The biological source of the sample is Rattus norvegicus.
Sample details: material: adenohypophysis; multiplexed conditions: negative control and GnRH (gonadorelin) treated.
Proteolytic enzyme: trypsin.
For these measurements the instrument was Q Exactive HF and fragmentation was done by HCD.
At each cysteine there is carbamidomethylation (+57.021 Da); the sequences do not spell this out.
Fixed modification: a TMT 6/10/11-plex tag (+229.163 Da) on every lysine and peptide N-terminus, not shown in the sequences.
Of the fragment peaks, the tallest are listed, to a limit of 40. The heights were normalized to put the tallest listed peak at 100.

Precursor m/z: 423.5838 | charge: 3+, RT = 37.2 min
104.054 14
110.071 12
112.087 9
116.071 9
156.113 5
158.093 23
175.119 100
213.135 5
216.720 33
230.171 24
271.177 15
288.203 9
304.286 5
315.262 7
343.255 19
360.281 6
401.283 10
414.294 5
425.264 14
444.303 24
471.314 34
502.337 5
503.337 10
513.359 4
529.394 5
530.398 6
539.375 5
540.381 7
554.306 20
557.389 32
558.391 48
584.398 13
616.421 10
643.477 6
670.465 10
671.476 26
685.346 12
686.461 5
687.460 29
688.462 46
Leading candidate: LQIMEHLR - 99%
PTMs: only the fixed ones
Matched intensity: 49%
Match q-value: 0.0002
From protein: Ceramide-1-phosphate transfer protein (Cptp, Q5XIS2)
Location: 61-68
Organism: Rattus norvegicus
Order taken from the database: none
Interpreted peaks: 104.05: M immonium; 110.07: H immonium; 112.09: R-NH3 immonium; 158.09: y1-NH3+; 175.12: y1+; 213.14: y3++; 230.17: whole tag; 271.18: y2-NH3+; 288.20: y2+; 315.26: a1+; 343.26: b1+; 425.26: y3+; 471.31: b2+; 554.31: y4+; 584.40: b3+; 685.35: y5+